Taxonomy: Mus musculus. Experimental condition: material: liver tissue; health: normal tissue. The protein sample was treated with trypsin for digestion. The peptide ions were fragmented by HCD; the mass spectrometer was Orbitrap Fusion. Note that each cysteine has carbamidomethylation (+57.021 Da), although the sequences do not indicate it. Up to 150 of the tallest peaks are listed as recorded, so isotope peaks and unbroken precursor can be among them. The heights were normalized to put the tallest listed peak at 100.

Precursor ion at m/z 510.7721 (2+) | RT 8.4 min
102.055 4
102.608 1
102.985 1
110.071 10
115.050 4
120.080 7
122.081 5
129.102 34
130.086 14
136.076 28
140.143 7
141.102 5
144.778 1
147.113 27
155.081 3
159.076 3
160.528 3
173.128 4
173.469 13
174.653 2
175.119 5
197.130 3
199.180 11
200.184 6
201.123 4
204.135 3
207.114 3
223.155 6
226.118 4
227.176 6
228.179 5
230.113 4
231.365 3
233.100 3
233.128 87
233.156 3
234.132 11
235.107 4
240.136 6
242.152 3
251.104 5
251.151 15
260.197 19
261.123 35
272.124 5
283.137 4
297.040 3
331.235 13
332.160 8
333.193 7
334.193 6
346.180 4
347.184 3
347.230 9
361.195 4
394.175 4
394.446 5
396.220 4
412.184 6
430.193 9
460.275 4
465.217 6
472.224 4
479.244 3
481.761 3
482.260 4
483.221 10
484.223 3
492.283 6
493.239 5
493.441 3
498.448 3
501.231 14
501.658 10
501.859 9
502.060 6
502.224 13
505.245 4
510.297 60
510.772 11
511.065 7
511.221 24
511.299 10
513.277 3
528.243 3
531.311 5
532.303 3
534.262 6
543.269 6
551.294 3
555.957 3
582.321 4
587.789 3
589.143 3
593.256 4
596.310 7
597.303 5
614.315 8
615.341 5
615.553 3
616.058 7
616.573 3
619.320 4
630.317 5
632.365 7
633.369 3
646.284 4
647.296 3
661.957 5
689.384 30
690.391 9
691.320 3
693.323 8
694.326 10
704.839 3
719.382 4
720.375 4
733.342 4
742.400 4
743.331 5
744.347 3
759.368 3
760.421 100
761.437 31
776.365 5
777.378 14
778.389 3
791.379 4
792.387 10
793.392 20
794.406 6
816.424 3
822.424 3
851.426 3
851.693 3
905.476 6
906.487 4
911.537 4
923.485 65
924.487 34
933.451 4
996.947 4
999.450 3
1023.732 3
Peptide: PYAGTAEAIK
Probability correct: 0.99
PTMs: none; Molecular formula: C46H73N11O15; Mass error: +0.9 ppm; Share of listed intensity explained: 46%; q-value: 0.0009; Order not fixed by the main ion series: none
Marked peaks:
* 102.06 = imm E
* 129.10 = y1-H2O
* 130.09 = y1-NH3
* 136.08 = imm Y
* 147.11 = y1
* 159.08 = int(GT)
* 207.11 = int(YA-CO)
* 230.11 = int(AGT)
* 233.13 = a2
* 234.13 = a2 iso1
* 235.11 = int(YA)
* 260.20 = y2
* 261.12 = b2
* 272.12 = int(AEA)
* 331.24 = y3
* 332.16 = b3
* 460.28 = y4
* 472.22 = b5-H2O
* 510.77 = p²⁺
* 531.31 = y5
* 615.34 = y6-NH3
* 632.37 = y6
* 633.37 = y6 iso1
* 689.38 = y7
* 690.39 = y7 iso1
* 743.33 = b8-H2O
* 760.42 = y8
* 905.48 = y9-H2O
* 906.49 = y9-H2O iso1
* 923.49 = y9
* 924.49 = y9 iso1